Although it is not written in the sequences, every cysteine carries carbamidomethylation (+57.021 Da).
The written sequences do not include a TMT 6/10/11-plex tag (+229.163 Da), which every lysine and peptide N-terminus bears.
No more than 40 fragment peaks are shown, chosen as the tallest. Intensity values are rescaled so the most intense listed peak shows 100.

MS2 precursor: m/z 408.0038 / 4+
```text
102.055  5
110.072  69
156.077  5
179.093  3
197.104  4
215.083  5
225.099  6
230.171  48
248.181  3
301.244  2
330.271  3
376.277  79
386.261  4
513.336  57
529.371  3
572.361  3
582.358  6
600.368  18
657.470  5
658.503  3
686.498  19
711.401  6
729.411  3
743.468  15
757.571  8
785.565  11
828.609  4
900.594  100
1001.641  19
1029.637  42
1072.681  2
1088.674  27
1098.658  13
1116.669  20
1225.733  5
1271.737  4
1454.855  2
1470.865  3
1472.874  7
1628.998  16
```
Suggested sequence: VKVDESHK
Est. probability: 0.99
Close rivals: none found
Mods: only the fixed ones
Formula: C64[13C]12H128N15[15N]3O20
Monoisotopic mass: 1627.9866 Da
Precursor error: -0.3 ppm
Share of listed intensity explained: 89%
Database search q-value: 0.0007
Source protein: Kinectin (KTN1, Q86UP2)
Neutral mass: 1627.986 Da
Peak identities:
102.055: imm. E
110.072: imm. H
197.104: int(SH-CO)
225.099: int(SH)
230.171: intact tag
301.244: a1
376.277: y1
513.336: y2
572.361: int(KVD)
582.358: y3-H2O
600.368: y3
658.503: a2
686.498: b2
711.401: y4-H2O
729.411: y4
757.571: a3
785.565: b3
900.594: b4
1001.641: a5
1029.637: b5
1088.674: a6
1098.658: b6-H2O
1116.669: b6
1628.998: prec

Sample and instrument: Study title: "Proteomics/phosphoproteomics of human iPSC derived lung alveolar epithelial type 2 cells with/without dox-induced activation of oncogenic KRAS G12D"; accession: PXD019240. The biological material was derived from Homo sapiens. Protease: trypsin. Measurements were performed with Q Exactive HF-X as the instrument. Fragment peaks have been charge-reduced to 1+ wherever their charge could be determined.